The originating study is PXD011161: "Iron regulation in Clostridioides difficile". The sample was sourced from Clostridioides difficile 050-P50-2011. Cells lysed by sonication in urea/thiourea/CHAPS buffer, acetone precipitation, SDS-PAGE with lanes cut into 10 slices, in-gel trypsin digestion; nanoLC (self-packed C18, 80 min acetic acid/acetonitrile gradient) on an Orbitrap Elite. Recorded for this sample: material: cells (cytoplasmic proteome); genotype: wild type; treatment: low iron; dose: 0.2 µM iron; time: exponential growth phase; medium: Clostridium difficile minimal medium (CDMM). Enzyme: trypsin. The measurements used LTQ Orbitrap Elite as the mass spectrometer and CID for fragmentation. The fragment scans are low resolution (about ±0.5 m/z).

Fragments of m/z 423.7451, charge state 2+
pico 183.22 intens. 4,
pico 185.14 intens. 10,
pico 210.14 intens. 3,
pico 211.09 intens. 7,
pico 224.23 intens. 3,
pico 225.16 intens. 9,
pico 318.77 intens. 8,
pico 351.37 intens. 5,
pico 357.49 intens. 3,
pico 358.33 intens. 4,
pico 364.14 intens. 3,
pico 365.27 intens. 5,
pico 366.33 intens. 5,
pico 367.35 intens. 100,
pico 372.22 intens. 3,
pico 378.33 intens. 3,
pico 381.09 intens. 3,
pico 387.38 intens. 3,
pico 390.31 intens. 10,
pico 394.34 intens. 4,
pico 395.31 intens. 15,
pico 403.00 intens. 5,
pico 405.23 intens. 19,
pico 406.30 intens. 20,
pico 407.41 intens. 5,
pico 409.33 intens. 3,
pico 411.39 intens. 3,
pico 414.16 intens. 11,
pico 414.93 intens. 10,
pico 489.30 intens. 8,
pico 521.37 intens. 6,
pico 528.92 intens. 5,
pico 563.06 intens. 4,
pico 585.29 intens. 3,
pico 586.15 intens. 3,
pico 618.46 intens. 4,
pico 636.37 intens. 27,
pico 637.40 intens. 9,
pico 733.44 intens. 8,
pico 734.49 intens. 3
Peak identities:
- 183.22: a2
- 211.09: b2
- 318.77: y5++
- 358.33: b3
- 367.35: y6++
- 372.22: y3-H2O
- 390.31: y3
- 489.30: y4
- 585.29: b5
- 618.46: y5-H2O
- 636.37: y5
- 637.40: y5 13C
- 733.44: y6
- 734.49: y6 13C
Possible peptides:
#1 LPFVQSR | confident
Precursor mass error: -0.3 ppm
Matched intensity: 54%
Source protein: Magnesium-transporting ATPase, P-type 1 (mgtB, A0A9X8RMH2)
Protein positions: 848-854
Protein's organism: Clostridioides difficile